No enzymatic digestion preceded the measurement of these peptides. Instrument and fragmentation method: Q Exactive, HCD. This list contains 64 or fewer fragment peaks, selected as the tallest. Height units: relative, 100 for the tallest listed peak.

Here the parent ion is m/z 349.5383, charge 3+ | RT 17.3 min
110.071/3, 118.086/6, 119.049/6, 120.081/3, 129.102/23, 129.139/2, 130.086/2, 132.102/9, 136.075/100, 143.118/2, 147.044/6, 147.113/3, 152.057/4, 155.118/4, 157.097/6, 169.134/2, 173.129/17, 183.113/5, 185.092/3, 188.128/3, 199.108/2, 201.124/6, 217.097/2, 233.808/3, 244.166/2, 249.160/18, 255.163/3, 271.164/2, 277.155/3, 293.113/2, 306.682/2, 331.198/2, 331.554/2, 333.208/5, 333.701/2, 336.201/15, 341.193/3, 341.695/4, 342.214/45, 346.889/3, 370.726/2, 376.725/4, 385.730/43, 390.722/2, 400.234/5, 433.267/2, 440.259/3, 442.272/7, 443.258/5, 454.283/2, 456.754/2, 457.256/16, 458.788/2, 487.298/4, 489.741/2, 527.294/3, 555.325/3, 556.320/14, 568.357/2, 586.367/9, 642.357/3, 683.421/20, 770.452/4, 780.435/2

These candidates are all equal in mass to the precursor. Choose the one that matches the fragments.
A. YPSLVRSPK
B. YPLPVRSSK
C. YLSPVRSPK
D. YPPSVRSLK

C: YLSPVRSPK. Matched b and y ions: 6 for A, 2 for B, 11 for C and 2 for D.

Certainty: 0.99
Annotated peaks: {"y1": 147.11, "y2": 244.17, "y3": 331.20, "y4": 487.30, "y5": 586.37, "y6": 683.42, "y6^2": 342.21, "y7": 770.45, "y7^2": 385.73, "y8^2": 442.27, "b2": 277.16, "y1-18": 129.10, "y1-17": 130.09, "y3-18^2": 157.10, "y5-18": 568.36, "y6-18^2": 333.21, "y6-17^2": 333.70, "y7-18^2": 376.73, "y8-18^2": 433.27, "a2": 249.16, "int LS-28": 173.13, "int LS-18": 183.11, "int SP": 185.09, "int LS": 201.12, "int RSP": 341.19, "int SPVR": 440.26, "immonium Y": 136.08}